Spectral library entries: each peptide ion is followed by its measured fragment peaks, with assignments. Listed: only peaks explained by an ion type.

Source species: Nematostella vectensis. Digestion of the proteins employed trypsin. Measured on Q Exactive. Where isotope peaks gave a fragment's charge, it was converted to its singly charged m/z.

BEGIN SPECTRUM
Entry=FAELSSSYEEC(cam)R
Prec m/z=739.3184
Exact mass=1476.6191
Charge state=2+
Mass  I(rel)  Ion
1017.3927  100  y8+
120.0809  96  F immonium
219.1129  75  b2+
348.1555  62  b3+
191.1180  49  a2+
930.3611  48  y7+
1130.4813  47  y9+
175.1193  39  y1+
843.3265  29  y6+
136.0761  21  Y immonium
335.1508  18  y2+
756.3009  18  y5+
1259.5221  16  y10+
464.1937  13  y3+
102.0554  13  E immonium
END SPECTRUM
Certainty: high

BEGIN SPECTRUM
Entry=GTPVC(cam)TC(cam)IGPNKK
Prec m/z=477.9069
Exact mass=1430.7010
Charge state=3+
Mass  I(rel)  Ion
1273.6377  100  y11+
543.3248  43  y5+
1077.5157  42  y9+
169.1337  33  internal PV-CO
131.0815  24  a2+
159.0766  21  b2+
1176.5868  16  y10+
486.3029  14  y4+
197.1282  13  internal PV
917.4809  12  y8+
129.1022  12  y1-H2O+
618.2374  11  internal PVC(cam)TC(cam)
133.0430  9  C(cam) immonium
656.4123  8  y6+
357.1594  7  internal PVC(cam)
147.1131  6  y1+
816.4349  5  y7+
275.2088  4  y2+
130.0861  4  y1-NH3+
397.2167  4  internal GPNK
243.6552  4  y4++
238.1196  3  b3-H2O+
458.2047  2  internal TPVC(cam)
340.1973  2  internal PNK
530.2631  2  y9-H2O++
530.7506  2  y9-NH3++
212.1028  2  internal PN
628.8116  1  y11-NH3++
1060.4916  1  y9-NH3+
END SPECTRUM
Certainty: high

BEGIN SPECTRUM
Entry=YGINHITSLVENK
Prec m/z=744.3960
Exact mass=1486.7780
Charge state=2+
Mass  I(rel)  Ion
1487.7815  100  precursor+
129.1023  35  y1-H2O+
261.1556  30  y2+
790.4280  18  y7+
698.3587  16  b6+
372.1875  15  y3-H2O+
585.2773  15  b5+
1154.6176  14  y10+
903.5068  14  y8+
390.1985  13  y3+
1098.5898  13  b10+
1040.5747  13  y9+
147.1127  11  y1+
999.5276  11  b9+
1227.6329  9  b11+
244.1288  9  y2-NH3+
670.3656  9  a6+
1324.7192  8  y12+
981.5050  7  b9-H2O+
489.2651  6  y4+
886.4428  6  b8+
130.0861  6  y1-NH3+
136.0757  6  Y immonium
110.0716  5  H immonium
689.3740  5  y6+
799.4083  4  b7+
868.4334  4  b8-H2O+
252.1094  4  internal NH
971.5261  4  a9+
221.0915  4  b2+
448.2204  3  b4+
365.1920  3  internal INH
334.1761  3  b3+
1341.6674  2  b12+
568.2530  2  b5-NH3+
251.1500  1  internal HI
243.1448  1  y2-H2O+
373.1710  1  y3-NH3+
228.1347  1  internal IN
229.1182  1  internal VE
681.3398  1  b6-NH3+
569.2952  1  y10-NH3++
END SPECTRUM
Certainty: high

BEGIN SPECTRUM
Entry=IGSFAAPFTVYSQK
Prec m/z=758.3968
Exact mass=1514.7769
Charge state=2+
Mass  I(rel)  Ion
969.5034  100  y8+
1040.5414  30  y9+
120.0809  23  F immonium
525.2670  23  y4+
1111.5804  20  y10+
136.0757  19  Y immonium
274.1206  18  internal GSF-H2O
363.1669  18  internal GSFA
129.1024  17  y1-H2O+
258.1450  13  b3+
362.2040  12  y3+
147.1127  12  y1+
171.1125  11  b2+
624.3329  9  y5+
725.3802  9  y6+
306.1439  8  internal SFA
240.1335  8  b3-H2O+
529.2766  8  b6-H2O+
292.1294  7  internal GSF
130.0862  7  y1-NH3+
END SPECTRUM
Certainty: high

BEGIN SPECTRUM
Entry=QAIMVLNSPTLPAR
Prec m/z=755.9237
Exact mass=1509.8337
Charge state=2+
Mass  I(rel)  Ion
968.5519  100  y9+
855.4687  90  y8+
1198.6595  65  y11+
313.1867  57  b3+
1067.6189  53  y10+
343.2069  44  y3+
654.3933  42  y6+
741.4271  36  y7+
200.1029  35  b2+
427.2000  29  b4-NH3+
296.1603  23  b3-NH3+
526.2673  20  b5-NH3+
172.1077  20  a2+
182.0930  19  b2-H2O+
1311.7545  18  y12+
175.1194  17  y1+
444.2267  16  b4+
295.1757  13  b3-H2O+
951.5234  11  y9-NH3+
415.2378  10  internal AIMV
426.2196  10  b4-H2O+
231.1145  9  internal MV
543.2939  8  b5+
104.0530  8  M immonium
245.1311  7  internal IM
183.0762  7  b2-NH3+
525.2834  7  b5-H2O+
285.1913  7  a3+
515.3018  7  a5+
185.1279  7  internal AI
END SPECTRUM
Certainty: high

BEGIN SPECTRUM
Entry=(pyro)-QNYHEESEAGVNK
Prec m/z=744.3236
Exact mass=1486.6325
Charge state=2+
Mass  I(rel)  Ion
129.1024  100  y1-H2O+
110.0716  87  H immonium
261.1557  63  y2+
1128.4204  57  b10+
526.2043  47  b4+
498.2084  43  a4+
784.2877  43  b6+
655.2469  40  b5+
962.4388  36  y9+
1099.5000  35  y10+
147.1131  29  y1+
244.1287  29  y2-NH3+
130.0862  24  y1-NH3+
136.0757  21  Y immonium
1000.3708  20  b8+
417.2444  18  y4+
871.3172  17  b7+
488.2816  16  y5+
833.3976  15  y8+
982.3494  15  b8-H2O+
157.0971  12  internal GV
704.3566  11  y7+
1227.4803  11  b11+
243.1453  10  y2-H2O+
756.2891  6  a6+
271.1405  5  internal GVN
228.1341  4  internal AGV
1110.4204  4  b10-H2O+
267.1086  4  internal HE
617.3244  4  y6+
1341.5293  3  b12+
END SPECTRUM
Certainty: high